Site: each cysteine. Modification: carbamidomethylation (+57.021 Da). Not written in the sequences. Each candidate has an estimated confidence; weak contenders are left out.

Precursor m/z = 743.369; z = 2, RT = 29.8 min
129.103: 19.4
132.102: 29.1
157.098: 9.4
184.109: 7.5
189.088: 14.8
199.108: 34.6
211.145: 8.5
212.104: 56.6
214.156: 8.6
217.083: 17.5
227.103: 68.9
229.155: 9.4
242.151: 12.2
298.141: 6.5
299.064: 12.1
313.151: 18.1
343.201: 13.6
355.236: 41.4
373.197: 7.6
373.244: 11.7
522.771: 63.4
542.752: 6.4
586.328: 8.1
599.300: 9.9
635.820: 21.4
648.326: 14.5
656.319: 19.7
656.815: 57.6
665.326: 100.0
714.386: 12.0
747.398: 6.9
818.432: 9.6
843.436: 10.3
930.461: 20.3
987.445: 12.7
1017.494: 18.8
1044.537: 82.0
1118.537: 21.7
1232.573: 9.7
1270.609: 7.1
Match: GVPNTSSEQSRPIN - very strong, 99%
Modifications: none
Elemental formula: C60H100N20O24
Bond coverage: 10 of 13
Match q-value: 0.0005
Protein: BAT2 N-terminal domain-containing protein (AXG93_1487s1160, A0A176WN51)
Taxon: Marchantia polymorpha
Termini: one end was not made by the enzyme
Stretches of unproven order: G1-V2, P12-N14
Matched peaks:
129.103: 19.4 <a2>
132.102: 29.1 <n/a>
157.098: 9.4 <b2>
184.109: 7.5 <n/a>
189.088: 14.8 <n/a>
199.108: 34.6 <n/a>
211.145: 8.5 <n/a>
212.104: 56.6 <n/a>
214.156: 8.6 <n/a>
217.083: 17.5 <n/a>
227.103: 68.9 <n/a>
229.155: 9.4 <n/a>
242.151: 12.2 <n/a>
298.141: 6.5 <n/a>
299.064: 12.1 <n/a>
313.151: 18.1 <internal PNT>
343.201: 13.6 <y3>
355.236: 41.4 <n/a>
373.197: 7.6 <n/a>
373.244: 11.7 <n/a>
522.771: 63.4 <n/a>
542.752: 6.4 <n/a>
586.328: 8.1 <y5>
599.300: 9.9 <n/a>
635.820: 21.4 <n/a>
648.326: 14.5 <n/a>
656.319: 19.7 <y12-H2O(2+)>
656.815: 57.6 <y12-NH3(2+)>
665.326: 100.0 <y12(2+)>
714.386: 12.0 <y6>
747.398: 6.9 <n/a>
818.432: 9.6 <n/a>
843.436: 10.3 <y7>
930.461: 20.3 <y8>
987.445: 12.7 <b10>
1017.494: 18.8 <y9>
1044.537: 82.0 <n/a>
1118.537: 21.7 <y10>
1232.573: 9.7 <y11>
1270.609: 7.1 <n/a>

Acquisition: The material is from Marchantia polymorpha. Enzyme used for proteolysis: trypsin. MS/MS on Q Exactive, fragmentation by HCD.